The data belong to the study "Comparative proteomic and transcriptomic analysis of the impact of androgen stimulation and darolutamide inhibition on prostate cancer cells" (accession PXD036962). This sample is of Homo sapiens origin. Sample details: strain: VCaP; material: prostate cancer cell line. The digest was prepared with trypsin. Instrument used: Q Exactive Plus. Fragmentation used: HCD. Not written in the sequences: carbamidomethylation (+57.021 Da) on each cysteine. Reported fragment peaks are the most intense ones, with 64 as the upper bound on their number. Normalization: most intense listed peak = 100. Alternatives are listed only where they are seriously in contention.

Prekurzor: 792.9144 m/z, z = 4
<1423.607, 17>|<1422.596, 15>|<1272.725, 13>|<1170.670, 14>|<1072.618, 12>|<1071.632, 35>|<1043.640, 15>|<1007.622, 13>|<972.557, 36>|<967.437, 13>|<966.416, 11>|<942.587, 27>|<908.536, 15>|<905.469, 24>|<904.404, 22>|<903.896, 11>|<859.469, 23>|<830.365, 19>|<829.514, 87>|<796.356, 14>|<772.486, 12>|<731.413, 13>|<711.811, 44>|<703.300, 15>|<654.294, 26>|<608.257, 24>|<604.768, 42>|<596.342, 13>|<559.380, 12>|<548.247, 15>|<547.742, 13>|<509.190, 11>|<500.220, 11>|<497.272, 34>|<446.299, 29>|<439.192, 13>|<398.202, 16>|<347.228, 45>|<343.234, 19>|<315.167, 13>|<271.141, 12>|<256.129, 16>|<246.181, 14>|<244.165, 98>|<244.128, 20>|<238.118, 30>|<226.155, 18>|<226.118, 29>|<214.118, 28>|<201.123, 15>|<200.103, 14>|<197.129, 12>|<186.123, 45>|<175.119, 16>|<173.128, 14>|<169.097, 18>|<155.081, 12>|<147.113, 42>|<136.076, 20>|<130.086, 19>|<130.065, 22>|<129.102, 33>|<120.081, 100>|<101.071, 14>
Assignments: 147.113 -> y1 +K; 246.181 -> y2 +V; 347.228 -> y3 +T; 446.299 -> y4 +V; 559.380 -> y5 +L; 772.486 -> y7 +NV; 829.514 -> y8 +G; 942.587 -> y9 +L; 1043.640 -> y10 +T; 509.190 -> b4; 608.257 -> b5 +V; 966.416 -> b8 +WTA; 547.742 -> b9²⁺ +Q; 604.768 -> b10²⁺ +N; 654.294 -> b11²⁺ +V; 1422.596 -> b12 +D; 711.811 -> b12²⁺; 129.102 -> y1-H2O; 130.086 -> y1-NH3; 439.192 -> b7-H2O²⁺; 703.300 -> b12-NH3²⁺; 830.365 -> b15-H2O²⁺; 903.896 -> b16-H2O²⁺; 904.404 -> b16-NH3²⁺; 169.097 -> internal PA; 173.128 -> internal LS-CO; 186.123 -> internal NV-CO; 200.103 -> internal AQ; 201.123 -> internal LS; 214.118 -> internal NV; 238.118 -> internal PAS-H2O; 256.129 -> internal PAS; 271.141 -> internal GNV; 101.071 -> imm(Q); 120.081 -> imm(F); 548.247 -> b9²⁺ 13C; 1423.607 -> b12 13C
Suggested sequence: M[Oxidation]SHHVWTAQNVDPASFLSTTLGNVLVTVK
Est. probability: 90%
Mods: oxidation on M1; Precursor error: +6.7 ppm; Intensity explained: 62%; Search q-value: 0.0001; Source protein: Exocyst complex component 1 (EXOC1, Q9NV70); Neutral mass: 3167.628 Da